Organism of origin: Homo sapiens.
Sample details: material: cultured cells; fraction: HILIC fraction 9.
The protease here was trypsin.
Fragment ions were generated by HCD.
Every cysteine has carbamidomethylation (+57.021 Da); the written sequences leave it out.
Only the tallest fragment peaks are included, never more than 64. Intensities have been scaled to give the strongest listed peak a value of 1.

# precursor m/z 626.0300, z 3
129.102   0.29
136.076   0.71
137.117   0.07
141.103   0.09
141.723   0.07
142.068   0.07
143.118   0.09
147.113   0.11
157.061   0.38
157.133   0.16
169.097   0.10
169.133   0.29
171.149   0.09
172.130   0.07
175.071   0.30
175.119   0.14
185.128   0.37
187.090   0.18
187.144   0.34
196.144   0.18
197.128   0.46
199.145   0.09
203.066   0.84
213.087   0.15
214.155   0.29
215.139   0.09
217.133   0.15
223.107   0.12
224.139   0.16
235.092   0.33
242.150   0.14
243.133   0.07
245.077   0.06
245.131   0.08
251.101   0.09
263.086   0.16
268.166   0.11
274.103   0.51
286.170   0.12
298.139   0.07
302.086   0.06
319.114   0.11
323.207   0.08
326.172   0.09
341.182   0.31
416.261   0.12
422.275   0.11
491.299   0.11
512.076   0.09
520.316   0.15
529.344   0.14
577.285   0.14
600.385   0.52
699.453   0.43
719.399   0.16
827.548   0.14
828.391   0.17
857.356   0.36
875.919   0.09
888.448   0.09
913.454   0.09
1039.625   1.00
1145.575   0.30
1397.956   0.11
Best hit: QLVVSYFPDKVALLQR 99%
Theoretical neutral mass: 1875.0618 Da; Intensity explained: 34%; Bonds covered: 8 of 15; Protein's organism: Homo sapiens
Assigned peaks:
y1: 175.119
y3: 416.261
y4: 529.344
y5: 600.385
y6: 699.453
y7: 827.548
y9: 1039.625
y9(2+): 520.316
b2: 242.150
b2-18: 224.139
b3-18: 323.207
b4-18: 422.275
a2: 214.155
int. PDK: 341.182
imm. Y: 136.076